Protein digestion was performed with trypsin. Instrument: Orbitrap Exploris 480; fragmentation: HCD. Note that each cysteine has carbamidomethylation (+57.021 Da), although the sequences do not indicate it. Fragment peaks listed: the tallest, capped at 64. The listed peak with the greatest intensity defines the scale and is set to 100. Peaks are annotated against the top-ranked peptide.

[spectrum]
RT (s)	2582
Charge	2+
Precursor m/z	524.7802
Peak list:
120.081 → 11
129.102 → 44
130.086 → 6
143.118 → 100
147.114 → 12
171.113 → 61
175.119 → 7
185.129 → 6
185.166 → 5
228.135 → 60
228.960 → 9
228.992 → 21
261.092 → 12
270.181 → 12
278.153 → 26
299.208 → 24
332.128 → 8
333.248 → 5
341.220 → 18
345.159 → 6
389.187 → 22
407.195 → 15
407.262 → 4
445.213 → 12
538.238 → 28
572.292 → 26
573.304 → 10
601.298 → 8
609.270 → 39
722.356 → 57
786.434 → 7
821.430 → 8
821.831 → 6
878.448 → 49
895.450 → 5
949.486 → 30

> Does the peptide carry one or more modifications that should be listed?
No, nothing to report.

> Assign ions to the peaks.
a2+: 143.118
b2+: 171.113
b3+: 228.135
y6+: 722.356
y8+: 878.448
y1-H2O+: 129.102
y5+: 609.270
y9+: 949.486
y4+: 538.238
y2+: 278.153
y3-H2O+: 389.187
AGVL internal: 341.220
y3+: 407.195
ME internal: 261.092
y1+: 147.114
GVL internal: 270.181
LAME internal: 445.213
y7+: 821.430
AME internal: 332.128
LA internal: 185.129
y1-NH3+: 130.086

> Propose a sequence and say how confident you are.
VAGVLAMEMK - 0.99